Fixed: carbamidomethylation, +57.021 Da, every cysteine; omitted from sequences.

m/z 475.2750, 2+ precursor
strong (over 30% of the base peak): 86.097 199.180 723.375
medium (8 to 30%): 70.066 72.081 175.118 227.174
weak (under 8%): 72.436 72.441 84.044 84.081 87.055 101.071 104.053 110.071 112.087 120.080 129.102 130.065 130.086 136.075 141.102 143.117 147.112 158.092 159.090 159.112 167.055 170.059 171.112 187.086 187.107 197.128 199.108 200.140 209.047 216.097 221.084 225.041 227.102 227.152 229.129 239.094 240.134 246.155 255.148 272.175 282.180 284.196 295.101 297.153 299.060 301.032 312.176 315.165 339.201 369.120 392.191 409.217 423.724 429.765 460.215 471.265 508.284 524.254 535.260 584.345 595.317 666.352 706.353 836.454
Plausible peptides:
#1 LLGASVYAR [0.99]
PTMs: none | Molecular formula: C43H72N12O12 | Calculated mass: 948.5393 Da | Share of listed intensity explained: 69% | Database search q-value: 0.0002 | Protein: Arginine--tRNA ligase (argS, A0A0K2GGE3) | Residues: 183-191 | Species: Nitrospira moscoviensis | Order not shown by the fragments: none
Peak annotations: 72.081: imm. V | 86.097: imm. L/I | 112.087: imm. R-NH3 | 136.075: imm. Y | 143.117: int(LG-CO) | 158.092: y1-NH3 | 159.112: int(SV-CO) | 171.112: int(LG) | 175.118: y1 | 187.107: int(SV) | 199.180: a2 | 216.097: int(GAS) | 227.174: b2 | 229.129: y2-NH3 | 246.155: y2 | 284.196: b3 | 315.165: int(GASV) | 392.191: y3-NH3 | 409.217: y3 | 508.284: y4 | 595.317: y5 | 666.352: y6 | 706.353: y7-NH3 | 723.375: y7 | 836.454: y8

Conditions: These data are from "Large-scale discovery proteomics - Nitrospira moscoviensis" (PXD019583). The sample was taken from Nitrospira moscoviensis. Sample details: run type: fraction series; strain: M-1; genome: NZ_CP011801.1; material: cells; medium: NOB mineral salts medium with nitrite; setting: membrane bioreactor, steady state; extract: soluble protein fraction, high pH reversed-phase fractionated; fraction: high pH fraction 5. Enzyme used for proteolysis: trypsin. Analysis was carried out on Q Exactive.